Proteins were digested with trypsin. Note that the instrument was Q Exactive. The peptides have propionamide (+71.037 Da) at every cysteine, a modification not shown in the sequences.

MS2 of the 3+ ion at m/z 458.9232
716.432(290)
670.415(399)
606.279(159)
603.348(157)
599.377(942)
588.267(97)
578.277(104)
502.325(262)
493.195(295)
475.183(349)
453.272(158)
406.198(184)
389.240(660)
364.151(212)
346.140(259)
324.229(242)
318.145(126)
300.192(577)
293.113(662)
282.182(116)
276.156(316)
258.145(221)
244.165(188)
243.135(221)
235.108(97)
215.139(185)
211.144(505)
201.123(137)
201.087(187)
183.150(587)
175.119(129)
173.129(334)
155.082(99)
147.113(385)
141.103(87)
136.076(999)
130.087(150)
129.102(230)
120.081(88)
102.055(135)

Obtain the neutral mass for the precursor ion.
Neutral mass = 3 × (m/z − 1.00728) = 1373.748 Da.

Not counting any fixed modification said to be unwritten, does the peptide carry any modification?
No reportable modification.

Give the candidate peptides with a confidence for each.
EAYELVAPILEK
Confidence: 0.99

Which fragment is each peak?
- a1, 102.055
- y1-H2O, 129.102
- y1-NH3, 130.087
- imm(Y), 136.076
- y1, 147.113
- internal PI-CO, 183.150
- b2, 201.087
- internal PI, 211.144
- internal EL-CO, 215.139
- internal AY, 235.108
- internal EL, 243.135
- y2-H2O, 258.145
- y2, 276.156
- internal API, 282.182
- internal YE, 293.113
- y5(2+), 300.192
- internal PIL, 324.229
- b3-H2O, 346.140
- b3, 364.151
- y3, 389.240
- internal YEL, 406.198
- internal PILE, 453.272
- b4-H2O, 475.183
- b4, 493.195
- y4, 502.325
- b5-H2O, 588.267
- y5, 599.377
- b5, 606.279
- y6, 670.415

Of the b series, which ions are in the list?
b2, b3, b4 and b5.